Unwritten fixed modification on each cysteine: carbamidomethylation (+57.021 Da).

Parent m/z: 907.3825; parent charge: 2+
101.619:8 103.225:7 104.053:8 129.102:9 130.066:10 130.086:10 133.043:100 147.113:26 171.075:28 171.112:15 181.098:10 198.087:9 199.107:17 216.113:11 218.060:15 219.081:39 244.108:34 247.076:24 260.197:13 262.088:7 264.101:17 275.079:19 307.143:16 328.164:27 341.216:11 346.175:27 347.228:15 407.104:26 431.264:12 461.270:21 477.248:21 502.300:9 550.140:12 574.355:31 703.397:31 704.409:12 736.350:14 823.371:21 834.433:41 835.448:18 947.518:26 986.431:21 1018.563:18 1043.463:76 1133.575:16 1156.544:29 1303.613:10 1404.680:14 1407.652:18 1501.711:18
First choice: DMCGGCDALMELNSLK, 99%
Elemental formula: C71H120N20O27S4
Monoisotopic mass: 1812.7515 Da
Precursor error: -0.6 ppm
Cleavages seen: 12 of 15
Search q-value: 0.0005
Protein match: Polar tube protein 2 (H312_03393, A0A059EWU7)
Organism: Anncaliia algerae
Precursor neutral mass: 1812.750 Da
Residues whose order the peaks leave open: D1-M2, G4-C6
Peak assignments: 147.11 y(1), 260.20 y(2), 347.23 y(3), 461.27 y(4), 574.36 y(5), 703.40 y(6), 834.43 y(7), 947.52 y(8), 1018.56 y(9), 1133.58 y(10), 1407.65 y(13), 247.08 b(2), 407.10 b(3), 129.10 y(1)-H2O, 130.09 y(1)-NH3, 219.08 a(2), 275.08 int CGG, 104.05 immonium M, 133.04 immonium C(cam)

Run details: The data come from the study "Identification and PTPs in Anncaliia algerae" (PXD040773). The biological material was derived from Anncaliia algerae. Experimental condition: material: purified polar tubes from germinated spores; extract: sequential extract: 2.5% SDS, then 2.5% SDS with 100 mM DTT. Enzyme used for proteolysis: trypsin. MS instrument: Q Exactive HF | fragmentation: HCD.